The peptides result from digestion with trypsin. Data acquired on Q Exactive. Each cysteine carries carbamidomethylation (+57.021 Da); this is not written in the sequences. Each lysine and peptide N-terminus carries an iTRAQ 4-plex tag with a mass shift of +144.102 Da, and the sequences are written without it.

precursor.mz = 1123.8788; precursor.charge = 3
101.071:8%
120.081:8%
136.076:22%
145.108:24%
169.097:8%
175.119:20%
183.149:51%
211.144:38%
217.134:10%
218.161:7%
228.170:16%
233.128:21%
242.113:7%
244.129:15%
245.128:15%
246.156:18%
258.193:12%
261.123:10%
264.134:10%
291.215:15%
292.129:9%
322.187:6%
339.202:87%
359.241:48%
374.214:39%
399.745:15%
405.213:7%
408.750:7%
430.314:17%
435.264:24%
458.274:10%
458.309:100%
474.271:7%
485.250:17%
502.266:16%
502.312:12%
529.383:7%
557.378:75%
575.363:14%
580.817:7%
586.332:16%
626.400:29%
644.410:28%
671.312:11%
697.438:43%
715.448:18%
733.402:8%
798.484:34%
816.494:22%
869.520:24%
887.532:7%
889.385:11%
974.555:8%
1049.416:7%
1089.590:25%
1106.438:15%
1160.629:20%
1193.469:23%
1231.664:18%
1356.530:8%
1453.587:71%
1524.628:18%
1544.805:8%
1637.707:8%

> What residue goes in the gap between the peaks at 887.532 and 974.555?
The two peaks differ by 87.023; this matches serine (S), residue mass 87.032.

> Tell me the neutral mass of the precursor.
Computed: 3368.615 Da. Method: (m/z − 1.00728) × 3.

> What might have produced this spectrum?
TIVVSATASDAAPLQYLAPYSGCSMGEYFR, 0.99

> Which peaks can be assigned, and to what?
175.119 [y1], 322.187 [y2], 485.250 [y3], 671.312 [y5], 889.385 [y7], 1049.416 [y8], 1106.438 [y9], 1193.469 [y10], 1356.530 [y11], 1453.587 [y12], 1524.628 [y13], 1637.707 [y14], 246.156 [b1], 359.241 [b2], 458.309 [b3], 557.378 [b4], 644.410 [b5], 715.448 [b6], 816.494 [b7], 887.532 [b8], 974.555 [b9], 1089.590 [b10], 1160.629 [b11], 1231.664 [b12], 626.400 [b5-H2O], 697.438 [b6-H2O], 798.484 [b7-H2O], 869.520 [b8-H2O], 218.161 [a1], 430.314 [a3], 529.383 [a4], 169.097 [int. AP], 183.149 [int. PL-CO], 211.144 [int. PL], 233.128 [int. PY-CO], 244.129 [int. ATA], 261.123 [int. PY], 264.134 [int. QY-CO], 292.129 [int. QY], 339.202 [int. PLQ], 405.213 [int. LQY], 502.266 [int. PLQY], 101.071 [Q immonium], 120.081 [F immonium], 136.076 [Y immonium], 145.108 [cleaved tag]

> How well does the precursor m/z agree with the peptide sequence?
The theoretical value, m/z 1123.8799, yields a relative error of -1.0 ppm.

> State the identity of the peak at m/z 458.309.
m/z 458.309 corresponds to b3, i.e. the first 3 residues (TIV), charge 1+.